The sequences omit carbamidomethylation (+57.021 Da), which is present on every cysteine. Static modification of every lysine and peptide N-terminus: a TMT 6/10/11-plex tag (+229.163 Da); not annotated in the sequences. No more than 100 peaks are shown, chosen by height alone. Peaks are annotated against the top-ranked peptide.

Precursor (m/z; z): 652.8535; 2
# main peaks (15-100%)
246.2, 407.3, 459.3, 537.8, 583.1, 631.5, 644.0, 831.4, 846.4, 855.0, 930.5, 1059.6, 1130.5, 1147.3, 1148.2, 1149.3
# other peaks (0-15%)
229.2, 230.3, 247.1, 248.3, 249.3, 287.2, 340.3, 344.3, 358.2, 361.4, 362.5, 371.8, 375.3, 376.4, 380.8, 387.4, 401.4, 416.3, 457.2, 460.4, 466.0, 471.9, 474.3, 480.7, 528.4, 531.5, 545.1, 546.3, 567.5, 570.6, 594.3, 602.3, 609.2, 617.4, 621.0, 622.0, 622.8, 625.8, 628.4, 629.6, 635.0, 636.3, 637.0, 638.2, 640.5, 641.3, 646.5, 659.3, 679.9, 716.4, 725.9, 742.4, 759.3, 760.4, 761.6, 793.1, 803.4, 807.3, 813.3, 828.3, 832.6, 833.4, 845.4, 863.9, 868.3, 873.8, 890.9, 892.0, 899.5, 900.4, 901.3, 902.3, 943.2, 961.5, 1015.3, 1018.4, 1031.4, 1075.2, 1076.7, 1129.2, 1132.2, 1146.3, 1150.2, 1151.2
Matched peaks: 246.2: y2+, 375.3: y3+, 474.3: y4+, 846.4: y8+, 961.5: y9+, 287.2: b1+, 344.3: b2+, 459.3: b3+, 546.3: b4+, 659.3: b5+, 760.4: b6+, 831.4: b7+, 930.5: b8+, 1059.6: b9+, 1130.5: b10+, 358.2: y3-NH3+, 457.2: y4-NH3+, 628.4: y6-H2O+, 641.3: b5-H2O+, 813.3: b7-H2O+, 742.4: b6-H2O+ or y7-NH3+, 644.0: precursor-H2O++, 460.4: b3+ iso1
Peptide call: GGDSITAVEAR, probability 99%
Modified residues: only the fixed ones; Molecular formula: C51[13C]4H94N15[15N]O20; Calculated monoisotopic mass: 1303.6935 Da; Mass error: -0.8 ppm; Matched intensity: 49%; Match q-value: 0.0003; Protein: Neuropilin-2 (NRP2, O60462); Organism: Homo sapiens; Residues the ladder does not order: none

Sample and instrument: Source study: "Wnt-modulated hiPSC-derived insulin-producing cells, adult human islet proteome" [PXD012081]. Sample source (organism): Homo sapiens. Sample conditions: run type: fraction series; material: hiPSC-derived pancreatic endocrine cells and adult pancreatic islets (mixed in TMT pool); extract: basic pH reversed-phase peptide fraction. The digesting enzyme was trypsin. The instrument was Orbitrap Fusion, and the fragmentation method was CID. Fragment masses are of low resolution, good to about 0.5 m/z.